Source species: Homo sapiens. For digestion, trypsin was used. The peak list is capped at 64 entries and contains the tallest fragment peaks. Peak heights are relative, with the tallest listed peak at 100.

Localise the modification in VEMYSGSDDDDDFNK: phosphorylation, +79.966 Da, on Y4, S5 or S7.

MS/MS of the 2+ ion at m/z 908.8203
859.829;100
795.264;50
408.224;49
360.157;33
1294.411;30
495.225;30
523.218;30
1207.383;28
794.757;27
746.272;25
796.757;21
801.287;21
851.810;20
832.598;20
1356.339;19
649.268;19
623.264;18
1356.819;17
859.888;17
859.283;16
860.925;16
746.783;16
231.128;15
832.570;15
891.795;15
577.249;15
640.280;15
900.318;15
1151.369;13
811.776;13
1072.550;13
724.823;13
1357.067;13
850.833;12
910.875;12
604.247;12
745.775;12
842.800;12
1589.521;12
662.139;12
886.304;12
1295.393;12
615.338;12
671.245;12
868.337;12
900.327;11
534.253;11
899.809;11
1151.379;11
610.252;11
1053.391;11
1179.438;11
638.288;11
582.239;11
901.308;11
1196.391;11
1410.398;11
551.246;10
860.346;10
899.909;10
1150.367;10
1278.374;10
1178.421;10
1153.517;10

It sits on S7: VEMYSGS(+79.97)DDDDDFNK. On the basis of b(5) at 610.252, y(9) at 1150.367 and y(10) at 1207.383, the site that fits is S7, not S5. Ion(s) b(4) at 523.218, y(10) at 1207.383 and y(11) at 1294.411: match for S7, no match for Y4.

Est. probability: 98%
Matched peaks: {"b(3)": 360.157, "y(3)": 408.224, "a(4)": 495.225, "b(4)": 523.218, "b(5)": 610.252, "y(5)": 638.288, "b(6)-H2O": 649.268, "y(13)-H3PO4++": 745.775, "y(13)++": 794.757, "y(13)++ iso1": 795.264, "y(14)++": 859.283, "precursor-H3PO4++": 859.829, "y(7)": 868.337, "precursor-H2O++": 899.809, "precursor-NH3++": 900.318, "y(9)": 1150.367, "y(9) iso1": 1151.369, "y(9) iso1": 1151.379, "b(11)-H3PO4": 1196.391, "y(10)": 1207.383, "y(11)": 1294.411}